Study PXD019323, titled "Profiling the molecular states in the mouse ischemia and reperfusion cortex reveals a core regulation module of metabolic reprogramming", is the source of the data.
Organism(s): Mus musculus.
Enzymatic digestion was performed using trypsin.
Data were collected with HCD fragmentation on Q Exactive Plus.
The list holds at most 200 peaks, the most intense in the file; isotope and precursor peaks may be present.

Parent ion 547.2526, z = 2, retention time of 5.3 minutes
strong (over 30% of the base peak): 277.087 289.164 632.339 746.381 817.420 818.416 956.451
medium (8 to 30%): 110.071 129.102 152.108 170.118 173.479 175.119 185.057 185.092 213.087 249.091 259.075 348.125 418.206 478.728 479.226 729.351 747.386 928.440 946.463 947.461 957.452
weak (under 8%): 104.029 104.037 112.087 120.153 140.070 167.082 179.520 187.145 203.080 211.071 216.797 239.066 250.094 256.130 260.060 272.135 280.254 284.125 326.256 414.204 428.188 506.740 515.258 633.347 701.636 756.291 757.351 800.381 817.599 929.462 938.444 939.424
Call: M[Oxidation]EANK[hydroxyisobutyryl]ENR - strong
Calculated mass: 1092.4870 Da; Precursor mass error: +3.4 ppm; Intensity explained: 55%; Backbone bonds with an ion: 7 of 7; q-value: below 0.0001; Neutral mass: 1092.491 Da
Ion assignments:
| m/z | ion |
|---|---|
| 112.087 | imm. R-NH3 |
| 175.119 | y1 |
| 213.087 | b2-CH4SO |
| 249.091 | a2 |
| 250.094 | a2 isotope |
| 259.075 | b2-H2O |
| 272.135 | y2-NH3 |
| 277.087 | b2 |
| 284.125 | b3-CH4SO |
| 289.164 | y2 |
| 348.125 | b3 |
| 418.206 | y3 |
| 632.339 | y4 |
| 633.347 | y4 isotope |
| 729.351 | y5-NH3 |
| 746.381 | y5 |
| 747.386 | y5 isotope |
| 817.420 | y6 |
| 946.463 | y7 |
| 947.461 | y7 isotope |